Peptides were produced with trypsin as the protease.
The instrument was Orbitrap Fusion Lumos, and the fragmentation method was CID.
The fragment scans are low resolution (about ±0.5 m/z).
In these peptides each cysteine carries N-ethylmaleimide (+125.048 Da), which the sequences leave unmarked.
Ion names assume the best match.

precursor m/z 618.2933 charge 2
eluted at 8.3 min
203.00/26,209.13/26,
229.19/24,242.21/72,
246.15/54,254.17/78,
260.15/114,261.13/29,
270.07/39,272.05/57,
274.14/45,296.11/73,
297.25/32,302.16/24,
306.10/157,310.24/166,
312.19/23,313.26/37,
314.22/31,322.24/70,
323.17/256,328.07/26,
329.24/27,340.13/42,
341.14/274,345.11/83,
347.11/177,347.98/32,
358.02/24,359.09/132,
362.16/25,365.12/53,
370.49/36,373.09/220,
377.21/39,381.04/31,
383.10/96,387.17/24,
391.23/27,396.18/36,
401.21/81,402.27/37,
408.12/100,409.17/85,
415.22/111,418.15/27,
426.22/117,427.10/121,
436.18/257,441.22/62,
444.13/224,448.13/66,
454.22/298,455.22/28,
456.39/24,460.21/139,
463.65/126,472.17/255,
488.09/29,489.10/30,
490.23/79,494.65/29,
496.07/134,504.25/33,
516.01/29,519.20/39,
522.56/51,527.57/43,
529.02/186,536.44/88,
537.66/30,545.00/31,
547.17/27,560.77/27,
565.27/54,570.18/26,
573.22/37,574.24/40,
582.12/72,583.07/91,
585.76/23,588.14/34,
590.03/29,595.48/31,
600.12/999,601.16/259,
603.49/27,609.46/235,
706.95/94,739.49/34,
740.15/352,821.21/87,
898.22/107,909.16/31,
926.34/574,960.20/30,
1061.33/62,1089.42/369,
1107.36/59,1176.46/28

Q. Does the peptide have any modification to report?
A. No modifications to list.

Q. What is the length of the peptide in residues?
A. The peptide has 9 residues.

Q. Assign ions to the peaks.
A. 310.24 y2, 387.17 a3, 415.22 b3, 463.65 b7++, 496.07 y3, 529.02 b4, 609.46 precursor-H2O++, 740.15 b6, 821.21 y6, 926.34 b7, 1089.42 b8

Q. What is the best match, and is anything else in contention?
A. REENPNWYK
Certainty: almost certain

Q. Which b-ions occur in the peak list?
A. b3, b4, b6, b7 and b8.

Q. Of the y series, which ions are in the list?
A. y2, y3 and y6.

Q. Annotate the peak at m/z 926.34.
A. At m/z 926.34 the ion is b7, which denotes the first 7 residues (REENPNW), charge 1+.

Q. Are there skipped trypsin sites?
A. The missed-cleavage count is 1, with no cut after R1.